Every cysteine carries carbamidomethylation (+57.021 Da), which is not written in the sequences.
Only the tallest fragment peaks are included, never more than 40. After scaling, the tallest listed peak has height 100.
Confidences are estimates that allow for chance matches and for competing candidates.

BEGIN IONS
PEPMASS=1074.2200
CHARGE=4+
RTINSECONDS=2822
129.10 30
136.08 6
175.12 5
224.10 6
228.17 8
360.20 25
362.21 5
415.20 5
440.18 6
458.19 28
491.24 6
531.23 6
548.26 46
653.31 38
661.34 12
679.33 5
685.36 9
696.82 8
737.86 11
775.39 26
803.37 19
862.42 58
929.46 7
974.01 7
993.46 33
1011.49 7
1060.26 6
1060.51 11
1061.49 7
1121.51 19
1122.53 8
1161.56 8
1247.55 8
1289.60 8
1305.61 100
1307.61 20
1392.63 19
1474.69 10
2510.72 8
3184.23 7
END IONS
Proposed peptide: KVPGSSEPFMTQGQMPN[Deamidated]SSMQDMYNQSPSGAMSNLGMGQR, very low, 30% / KVPGSSEPFMTQGQMPNSSMQDMYN[Deamidated]QSPSGAMSNLGMGQR, very low, 20% / KVPGSSEPFMTQGQMPNSSMQ[Deamidated]DMYNQSPSGAMSNLGMGQR, very low, 20% / KVPGSSEPFMTQGQMPNSSMQDMYNQ[Deamidated]SPSGAMSNLGMGQR, very low, 10%
Peaks accounted for, assuming the first: {"y1": 175.12, "y3": 360.20, "y4": 491.24, "y5": 548.26, "y6": 661.34, "y7": 775.39, "y8": 862.42, "y9": 993.46, "y11": 1121.51, "y13": 1305.61, "y13++": 653.31, "y14": 1392.63, "y14++": 696.82, "b2": 228.17, "b7": 685.36, "b9": 929.46, "b10": 1060.51, "b11": 1161.56, "b14": 1474.69, "b14++": 737.86, "b15++": 803.37, "y5-NH3": 531.23, "int PGSSE": 458.19, "immonium Y": 136.08}

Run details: The material is from Homo sapiens. The digestion used trypsin. Fragmentation = HCD.